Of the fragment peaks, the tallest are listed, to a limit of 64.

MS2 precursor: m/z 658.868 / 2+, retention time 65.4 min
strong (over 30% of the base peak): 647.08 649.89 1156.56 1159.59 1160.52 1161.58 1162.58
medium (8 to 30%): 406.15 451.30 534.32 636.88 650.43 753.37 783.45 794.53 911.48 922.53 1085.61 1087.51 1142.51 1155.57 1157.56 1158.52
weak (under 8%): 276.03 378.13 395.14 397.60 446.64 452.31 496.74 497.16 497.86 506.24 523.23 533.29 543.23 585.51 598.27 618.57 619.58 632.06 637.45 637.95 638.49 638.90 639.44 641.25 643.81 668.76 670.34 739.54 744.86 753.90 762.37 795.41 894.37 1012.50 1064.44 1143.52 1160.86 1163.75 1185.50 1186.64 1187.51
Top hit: [TMTpro]-TQLFQYGR
Probability correct: 0.99
PTMs: a TMTpro tag on the N-terminus
Molecular formula: C54[13C]7H94N14[15N]2O16
Theoretical neutral mass: 1315.7209 Da
Explained intensity: 20%
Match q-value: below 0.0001
Measured neutral mass: 1315.721 Da
Residues whose order the peaks leave open: none
Identified fragments: 395.14 = y3, 406.15 = b1, 523.23 = y4, 534.32 = b2, 649.89 = precursor-H2O++, 670.34 = y5, 783.45 = y6, 794.53 = b4, 795.41 = b4 13C, 911.48 = y7, 922.53 = b5, 1085.61 = b6, 1142.51 = b7, 1143.52 = b7 13C

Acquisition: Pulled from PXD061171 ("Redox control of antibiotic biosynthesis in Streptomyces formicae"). Biological source: Streptomyces formicae. Conditions of this sample: material: whole-cell biomass; medium: SFM agar; time: 5 days growth. Proteins were digested with trypsin. Spectra from Orbitrap Eclipse, fragmentation method CID. Fragment tolerance: 0.5 m/z.